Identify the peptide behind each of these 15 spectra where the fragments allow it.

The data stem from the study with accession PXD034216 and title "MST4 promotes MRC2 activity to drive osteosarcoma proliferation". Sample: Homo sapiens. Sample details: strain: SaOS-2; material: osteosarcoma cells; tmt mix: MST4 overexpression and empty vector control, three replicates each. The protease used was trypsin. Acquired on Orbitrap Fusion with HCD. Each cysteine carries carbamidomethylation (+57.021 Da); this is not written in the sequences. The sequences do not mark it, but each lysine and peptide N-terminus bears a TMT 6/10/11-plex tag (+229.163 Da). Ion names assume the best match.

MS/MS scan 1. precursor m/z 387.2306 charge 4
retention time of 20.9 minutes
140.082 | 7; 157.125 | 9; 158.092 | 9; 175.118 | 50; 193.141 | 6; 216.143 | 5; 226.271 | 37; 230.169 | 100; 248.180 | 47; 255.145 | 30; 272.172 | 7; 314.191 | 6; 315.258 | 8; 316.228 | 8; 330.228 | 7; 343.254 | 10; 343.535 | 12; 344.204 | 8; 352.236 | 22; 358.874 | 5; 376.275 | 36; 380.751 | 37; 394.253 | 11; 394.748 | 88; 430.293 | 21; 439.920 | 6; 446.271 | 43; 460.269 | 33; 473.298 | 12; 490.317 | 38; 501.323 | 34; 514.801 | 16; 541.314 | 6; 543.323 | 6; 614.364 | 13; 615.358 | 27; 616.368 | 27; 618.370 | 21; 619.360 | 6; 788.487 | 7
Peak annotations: nothing assigned
Assignment: unassigned

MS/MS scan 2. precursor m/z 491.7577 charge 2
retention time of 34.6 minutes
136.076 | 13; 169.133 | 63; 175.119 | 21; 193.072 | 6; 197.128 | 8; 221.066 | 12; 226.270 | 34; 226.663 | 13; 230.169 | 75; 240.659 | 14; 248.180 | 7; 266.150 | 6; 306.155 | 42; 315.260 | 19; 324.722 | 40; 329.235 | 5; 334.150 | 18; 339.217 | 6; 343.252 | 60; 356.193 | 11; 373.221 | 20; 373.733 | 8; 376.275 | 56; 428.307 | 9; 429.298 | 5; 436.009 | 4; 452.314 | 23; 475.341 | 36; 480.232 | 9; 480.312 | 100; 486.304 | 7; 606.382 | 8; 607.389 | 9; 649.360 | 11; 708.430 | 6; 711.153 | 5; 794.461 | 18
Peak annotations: nothing assigned
Assignment: no reliable match

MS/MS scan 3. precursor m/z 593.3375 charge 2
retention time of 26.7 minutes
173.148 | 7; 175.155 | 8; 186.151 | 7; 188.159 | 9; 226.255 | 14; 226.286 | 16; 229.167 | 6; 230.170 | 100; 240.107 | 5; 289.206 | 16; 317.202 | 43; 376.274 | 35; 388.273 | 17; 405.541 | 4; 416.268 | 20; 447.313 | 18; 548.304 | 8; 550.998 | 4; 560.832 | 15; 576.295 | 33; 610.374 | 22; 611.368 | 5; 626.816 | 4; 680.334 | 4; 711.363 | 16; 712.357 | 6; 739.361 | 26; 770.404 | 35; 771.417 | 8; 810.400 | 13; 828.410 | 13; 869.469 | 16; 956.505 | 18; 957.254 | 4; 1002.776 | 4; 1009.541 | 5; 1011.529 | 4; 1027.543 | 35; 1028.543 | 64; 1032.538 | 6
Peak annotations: nothing assigned
Assignment: none found

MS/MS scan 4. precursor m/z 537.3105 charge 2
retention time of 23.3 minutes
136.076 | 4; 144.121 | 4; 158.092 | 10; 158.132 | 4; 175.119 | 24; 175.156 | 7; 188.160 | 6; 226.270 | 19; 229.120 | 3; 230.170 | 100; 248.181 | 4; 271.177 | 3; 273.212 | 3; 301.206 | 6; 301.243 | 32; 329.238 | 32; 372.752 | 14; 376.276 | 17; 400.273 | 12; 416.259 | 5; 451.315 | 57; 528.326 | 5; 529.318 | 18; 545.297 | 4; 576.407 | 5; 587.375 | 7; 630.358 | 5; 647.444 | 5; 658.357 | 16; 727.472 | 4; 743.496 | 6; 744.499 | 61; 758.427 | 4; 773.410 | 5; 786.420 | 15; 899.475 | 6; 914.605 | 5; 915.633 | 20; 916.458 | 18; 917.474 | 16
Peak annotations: [(175.119, "y1"), (416.259, "y3"), (545.297, "y4"), (773.410, "y6"), (301.206, "b1"), (400.273, "b2"), (529.318, "b3"), (658.357, "b4"), (786.420, "b5"), (158.092, "y1-NH3"), (271.177, "y2-NH3"), (273.212, "a1"), (230.170, "intact tag")]
Assignment: AVEEQLR
ID confidence: strong
Mods: only the fixed ones
Chemical formula: C43[13C]4H81N12[15N]O15
Share of listed intensity explained: 38%
Cleavages seen: 6 of 6
Order not shown by the fragments: none

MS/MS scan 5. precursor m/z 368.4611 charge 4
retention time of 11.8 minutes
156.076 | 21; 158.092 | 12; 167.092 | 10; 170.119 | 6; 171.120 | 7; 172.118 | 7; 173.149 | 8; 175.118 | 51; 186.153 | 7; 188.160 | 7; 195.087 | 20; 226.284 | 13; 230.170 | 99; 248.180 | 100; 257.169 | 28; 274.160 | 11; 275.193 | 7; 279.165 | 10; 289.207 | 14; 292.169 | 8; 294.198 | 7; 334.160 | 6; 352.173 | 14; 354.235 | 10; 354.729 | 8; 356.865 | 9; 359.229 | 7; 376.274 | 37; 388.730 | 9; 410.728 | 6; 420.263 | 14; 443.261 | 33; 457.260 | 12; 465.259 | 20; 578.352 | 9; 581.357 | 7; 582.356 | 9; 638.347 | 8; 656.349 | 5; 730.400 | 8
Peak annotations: nothing assigned
Assignment: unknown

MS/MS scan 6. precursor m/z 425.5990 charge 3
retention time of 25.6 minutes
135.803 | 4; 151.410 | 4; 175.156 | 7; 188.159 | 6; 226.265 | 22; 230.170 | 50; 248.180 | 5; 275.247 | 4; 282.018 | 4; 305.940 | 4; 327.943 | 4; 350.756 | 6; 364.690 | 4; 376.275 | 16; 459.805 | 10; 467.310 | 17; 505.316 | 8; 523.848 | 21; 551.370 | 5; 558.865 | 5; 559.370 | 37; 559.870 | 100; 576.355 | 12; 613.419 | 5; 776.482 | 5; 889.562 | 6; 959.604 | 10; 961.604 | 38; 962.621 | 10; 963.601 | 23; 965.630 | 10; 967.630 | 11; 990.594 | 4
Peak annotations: nothing assigned
Assignment: none found

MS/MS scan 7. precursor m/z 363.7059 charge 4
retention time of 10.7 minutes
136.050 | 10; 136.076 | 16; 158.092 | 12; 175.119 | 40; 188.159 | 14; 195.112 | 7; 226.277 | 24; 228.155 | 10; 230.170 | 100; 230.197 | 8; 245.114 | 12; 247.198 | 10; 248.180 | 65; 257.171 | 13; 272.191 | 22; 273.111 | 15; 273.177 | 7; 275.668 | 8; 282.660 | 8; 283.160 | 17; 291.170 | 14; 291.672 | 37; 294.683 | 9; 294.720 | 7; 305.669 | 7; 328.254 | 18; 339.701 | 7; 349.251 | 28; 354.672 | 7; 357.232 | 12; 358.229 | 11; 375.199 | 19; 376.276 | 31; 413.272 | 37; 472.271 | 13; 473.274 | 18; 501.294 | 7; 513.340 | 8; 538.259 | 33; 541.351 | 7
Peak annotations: nothing assigned
Assignment: no reliable match

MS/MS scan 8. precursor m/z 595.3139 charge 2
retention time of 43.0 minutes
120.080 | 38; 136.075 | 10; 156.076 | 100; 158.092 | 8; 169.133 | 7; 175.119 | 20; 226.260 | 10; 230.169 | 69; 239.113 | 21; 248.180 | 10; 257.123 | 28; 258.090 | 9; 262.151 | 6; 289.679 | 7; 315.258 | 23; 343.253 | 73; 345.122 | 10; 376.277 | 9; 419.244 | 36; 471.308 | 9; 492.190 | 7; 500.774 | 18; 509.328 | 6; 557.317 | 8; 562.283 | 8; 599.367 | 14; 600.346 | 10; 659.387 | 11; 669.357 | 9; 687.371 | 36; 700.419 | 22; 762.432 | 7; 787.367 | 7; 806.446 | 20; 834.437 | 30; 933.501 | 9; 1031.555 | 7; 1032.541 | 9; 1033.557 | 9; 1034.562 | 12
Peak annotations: nothing assigned
Assignment: no confident match

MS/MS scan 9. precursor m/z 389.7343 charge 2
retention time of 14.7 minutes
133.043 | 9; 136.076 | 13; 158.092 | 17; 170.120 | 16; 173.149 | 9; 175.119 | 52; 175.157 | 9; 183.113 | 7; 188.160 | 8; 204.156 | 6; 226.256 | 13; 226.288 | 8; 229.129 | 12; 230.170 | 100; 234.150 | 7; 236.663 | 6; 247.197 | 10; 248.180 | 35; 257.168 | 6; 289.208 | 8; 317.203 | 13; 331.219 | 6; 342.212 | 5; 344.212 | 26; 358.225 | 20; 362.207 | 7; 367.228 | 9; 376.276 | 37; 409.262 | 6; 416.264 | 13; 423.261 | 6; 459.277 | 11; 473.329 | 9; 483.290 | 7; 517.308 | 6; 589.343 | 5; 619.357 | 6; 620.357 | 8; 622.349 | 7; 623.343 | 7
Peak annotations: nothing assigned
Assignment: no peptide assigned

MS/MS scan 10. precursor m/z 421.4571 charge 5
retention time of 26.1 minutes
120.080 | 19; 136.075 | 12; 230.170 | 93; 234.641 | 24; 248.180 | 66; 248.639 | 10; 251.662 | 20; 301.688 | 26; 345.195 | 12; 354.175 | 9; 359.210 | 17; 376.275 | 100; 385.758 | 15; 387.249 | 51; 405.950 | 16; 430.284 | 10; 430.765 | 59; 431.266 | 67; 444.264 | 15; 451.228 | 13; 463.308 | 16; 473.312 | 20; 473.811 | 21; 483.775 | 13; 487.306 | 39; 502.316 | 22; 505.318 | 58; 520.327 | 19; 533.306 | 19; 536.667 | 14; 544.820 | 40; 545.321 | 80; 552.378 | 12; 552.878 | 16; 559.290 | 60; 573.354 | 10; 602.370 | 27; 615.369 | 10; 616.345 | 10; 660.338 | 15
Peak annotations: nothing assigned
Assignment: none found

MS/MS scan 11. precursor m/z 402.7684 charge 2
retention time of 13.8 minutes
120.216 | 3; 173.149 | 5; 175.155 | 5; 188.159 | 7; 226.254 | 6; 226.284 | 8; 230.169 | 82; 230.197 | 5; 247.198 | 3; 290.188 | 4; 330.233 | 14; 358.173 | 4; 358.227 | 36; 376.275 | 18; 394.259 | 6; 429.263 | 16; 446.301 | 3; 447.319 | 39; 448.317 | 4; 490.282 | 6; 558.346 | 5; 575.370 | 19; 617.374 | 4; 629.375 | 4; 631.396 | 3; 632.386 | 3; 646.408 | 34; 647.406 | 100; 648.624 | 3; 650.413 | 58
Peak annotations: nothing assigned
Assignment: not identified

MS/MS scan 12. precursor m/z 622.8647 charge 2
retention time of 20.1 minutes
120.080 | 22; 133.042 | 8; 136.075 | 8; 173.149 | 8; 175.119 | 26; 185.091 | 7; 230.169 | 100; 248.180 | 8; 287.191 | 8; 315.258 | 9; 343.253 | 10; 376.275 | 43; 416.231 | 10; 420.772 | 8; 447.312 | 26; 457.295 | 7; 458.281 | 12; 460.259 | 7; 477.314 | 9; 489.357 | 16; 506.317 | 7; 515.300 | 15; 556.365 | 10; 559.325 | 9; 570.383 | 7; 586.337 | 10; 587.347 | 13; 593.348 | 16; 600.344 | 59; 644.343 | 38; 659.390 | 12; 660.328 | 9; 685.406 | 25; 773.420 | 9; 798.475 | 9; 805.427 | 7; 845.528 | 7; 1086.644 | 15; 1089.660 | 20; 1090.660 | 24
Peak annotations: nothing assigned
Assignment: unassigned

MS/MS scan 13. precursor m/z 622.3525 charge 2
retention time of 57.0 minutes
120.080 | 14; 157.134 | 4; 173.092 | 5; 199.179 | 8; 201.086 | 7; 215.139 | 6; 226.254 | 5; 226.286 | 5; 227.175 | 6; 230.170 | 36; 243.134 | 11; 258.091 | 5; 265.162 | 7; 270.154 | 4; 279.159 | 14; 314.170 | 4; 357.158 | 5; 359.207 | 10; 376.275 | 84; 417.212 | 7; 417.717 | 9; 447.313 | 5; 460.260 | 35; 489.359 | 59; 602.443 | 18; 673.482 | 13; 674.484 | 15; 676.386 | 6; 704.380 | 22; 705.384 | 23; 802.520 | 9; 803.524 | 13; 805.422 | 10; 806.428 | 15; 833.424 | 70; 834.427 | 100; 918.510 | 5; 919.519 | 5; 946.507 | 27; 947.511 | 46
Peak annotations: nothing assigned
Assignment: no reliable match

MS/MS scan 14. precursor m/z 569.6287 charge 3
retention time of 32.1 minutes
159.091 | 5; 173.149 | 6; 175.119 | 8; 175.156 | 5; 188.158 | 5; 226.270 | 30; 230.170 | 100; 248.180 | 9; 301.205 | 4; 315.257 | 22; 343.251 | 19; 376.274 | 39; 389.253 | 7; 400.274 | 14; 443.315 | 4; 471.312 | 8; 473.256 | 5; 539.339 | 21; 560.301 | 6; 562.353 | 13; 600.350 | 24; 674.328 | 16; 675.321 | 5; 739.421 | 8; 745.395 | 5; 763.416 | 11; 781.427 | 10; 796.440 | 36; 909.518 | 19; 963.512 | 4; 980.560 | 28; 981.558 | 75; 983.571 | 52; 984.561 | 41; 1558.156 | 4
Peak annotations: nothing assigned
Assignment: none found

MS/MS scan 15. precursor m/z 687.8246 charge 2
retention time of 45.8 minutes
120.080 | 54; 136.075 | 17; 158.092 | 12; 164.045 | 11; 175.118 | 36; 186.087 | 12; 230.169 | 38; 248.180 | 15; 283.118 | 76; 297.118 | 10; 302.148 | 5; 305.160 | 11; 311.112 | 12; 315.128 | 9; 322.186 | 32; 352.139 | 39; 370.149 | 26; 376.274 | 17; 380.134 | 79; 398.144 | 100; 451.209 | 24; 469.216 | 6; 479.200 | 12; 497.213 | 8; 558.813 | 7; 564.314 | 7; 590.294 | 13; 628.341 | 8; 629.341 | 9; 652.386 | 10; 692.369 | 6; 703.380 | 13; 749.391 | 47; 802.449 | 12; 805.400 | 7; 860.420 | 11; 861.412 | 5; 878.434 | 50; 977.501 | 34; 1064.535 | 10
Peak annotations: nothing assigned
Assignment: not identified